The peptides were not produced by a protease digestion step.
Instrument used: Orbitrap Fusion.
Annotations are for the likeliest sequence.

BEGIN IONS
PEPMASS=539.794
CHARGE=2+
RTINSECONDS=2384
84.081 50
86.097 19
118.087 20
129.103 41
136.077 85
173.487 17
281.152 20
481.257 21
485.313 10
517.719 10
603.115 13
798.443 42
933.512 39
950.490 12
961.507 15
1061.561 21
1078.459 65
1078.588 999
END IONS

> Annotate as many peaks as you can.
118.09 [y(1)]; 281.15 [y(2)]; 950.49 [y(8)]; 485.31 [b(4)]; 798.44 [b(7)]; 961.51 [b(8)]; 481.26 [b(8)++]; 933.51 [a(8)]; 1078.59 [prec]; 84.08 [imm. K-NH3]; 86.10 [imm. L/I]; 136.08 [imm. Y]

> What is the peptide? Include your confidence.
* KLKDPSEYV - 99%

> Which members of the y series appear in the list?
y1, y2 and y8.